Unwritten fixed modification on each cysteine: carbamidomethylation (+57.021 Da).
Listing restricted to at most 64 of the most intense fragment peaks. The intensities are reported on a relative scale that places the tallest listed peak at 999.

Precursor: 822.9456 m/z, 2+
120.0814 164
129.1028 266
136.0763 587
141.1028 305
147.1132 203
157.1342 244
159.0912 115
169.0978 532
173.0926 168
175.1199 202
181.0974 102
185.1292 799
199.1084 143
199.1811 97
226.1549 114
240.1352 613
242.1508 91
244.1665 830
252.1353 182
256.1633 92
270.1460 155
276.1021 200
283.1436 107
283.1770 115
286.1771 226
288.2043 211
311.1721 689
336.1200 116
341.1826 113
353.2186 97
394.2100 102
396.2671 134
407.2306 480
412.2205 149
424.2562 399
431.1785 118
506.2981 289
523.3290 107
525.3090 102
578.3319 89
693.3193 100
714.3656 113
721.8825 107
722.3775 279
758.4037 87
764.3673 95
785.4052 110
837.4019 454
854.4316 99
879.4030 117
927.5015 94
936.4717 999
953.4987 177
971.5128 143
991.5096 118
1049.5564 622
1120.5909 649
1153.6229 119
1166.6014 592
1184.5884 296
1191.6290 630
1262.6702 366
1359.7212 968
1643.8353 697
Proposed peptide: LATPAAAIVDSEVYPK (prob. 99%)
Formula: C75H121N17O24
Precursor mass error: -0.2 ppm
Explained intensity: 72%
Bond coverage: 13 of 15
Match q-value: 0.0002
Species: Streptomyces rimosus
Order not shown by the fragments: L1-A2, S11-E12
Matched peaks: 129.1028 y(1)-H2O, 136.0763 imm Y, 141.1028 PA-CO internal, 147.1132 y(1), 157.1342 a(2), 169.0978 PA internal, 173.0926 AT internal, 181.0974 TP-H2O internal, 185.1292 b(2), 199.1084 TP internal, 226.1549 y(2)-H2O, 240.1352 PAA internal, 244.1665 y(2), 252.1353 ATP-H2O internal, 270.1460 ATP internal, 286.1771 b(3), 311.1721 PAAA internal, 341.1826 ATPA internal, 407.2306 y(3), 424.2562 PAAAI internal, 431.1785 VDSE internal, 506.2981 y(4), 523.3290 PAAAIV internal, 525.3090 b(6), 578.3319 b(7)-H2O, 721.8825 y(14)-H2O^2, 722.3775 y(6), 837.4019 y(7), 936.4717 y(8), 1049.5564 y(9), 1120.5909 y(10), 1191.6290 y(11), 1262.6702 y(12), 1359.7212 y(13)

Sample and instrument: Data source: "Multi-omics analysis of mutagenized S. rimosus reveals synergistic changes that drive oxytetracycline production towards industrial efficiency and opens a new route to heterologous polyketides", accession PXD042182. The origin of the sample is Streptomyces rimosus subsp. rimosus. Experimental condition: material: cells. The protease here was trypsin. The spectra were recorded on Q Exactive HF. Processing: isotope clusters collapsed and converted to charge 1; other peaks left as measured.